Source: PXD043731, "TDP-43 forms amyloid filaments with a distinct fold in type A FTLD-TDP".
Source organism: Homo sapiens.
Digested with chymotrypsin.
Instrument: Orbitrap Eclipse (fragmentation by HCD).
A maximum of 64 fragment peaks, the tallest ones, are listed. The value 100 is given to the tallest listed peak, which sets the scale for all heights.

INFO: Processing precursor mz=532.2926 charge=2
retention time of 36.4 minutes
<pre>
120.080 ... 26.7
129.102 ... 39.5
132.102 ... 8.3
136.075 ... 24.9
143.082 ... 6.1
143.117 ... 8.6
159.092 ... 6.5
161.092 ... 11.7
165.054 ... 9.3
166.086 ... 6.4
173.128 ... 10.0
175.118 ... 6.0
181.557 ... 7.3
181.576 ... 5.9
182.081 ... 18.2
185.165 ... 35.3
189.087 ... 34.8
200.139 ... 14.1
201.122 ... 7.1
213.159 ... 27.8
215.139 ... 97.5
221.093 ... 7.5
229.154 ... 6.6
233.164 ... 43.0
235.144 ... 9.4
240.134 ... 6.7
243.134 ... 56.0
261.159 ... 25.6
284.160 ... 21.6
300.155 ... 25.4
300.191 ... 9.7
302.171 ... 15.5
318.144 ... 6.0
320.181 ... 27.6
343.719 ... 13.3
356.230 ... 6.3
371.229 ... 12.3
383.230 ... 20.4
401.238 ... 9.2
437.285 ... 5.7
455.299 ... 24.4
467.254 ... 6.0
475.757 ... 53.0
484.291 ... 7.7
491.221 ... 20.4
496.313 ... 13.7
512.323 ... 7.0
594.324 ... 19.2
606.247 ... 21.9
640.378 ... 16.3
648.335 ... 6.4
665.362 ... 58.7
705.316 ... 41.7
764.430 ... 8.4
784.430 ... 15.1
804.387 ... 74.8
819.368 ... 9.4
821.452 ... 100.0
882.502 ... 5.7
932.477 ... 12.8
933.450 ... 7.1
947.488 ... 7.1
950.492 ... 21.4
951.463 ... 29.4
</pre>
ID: LEGVAKVGQY
Confidence: 99%
Modified residues: none
Chemical formula: C48H78N12O15
Precursor mass error: -0.3 ppm
Cleavages seen: 6 of 9
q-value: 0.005
Order not fixed by the main ion series: K6-Q9
Peak assignments:
y(8): 821.452
a(2): 215.139
y(6): 665.362
b(2): 243.134
b(3): 300.155
imm Y: 136.075
y(9): 950.492
y(5): 594.324
y(1): 182.081
y(9)-H2O: 932.477
y(7): 764.430
y(6)-NH3: 648.335
internal-GVAK: 356.230
b(9): 882.502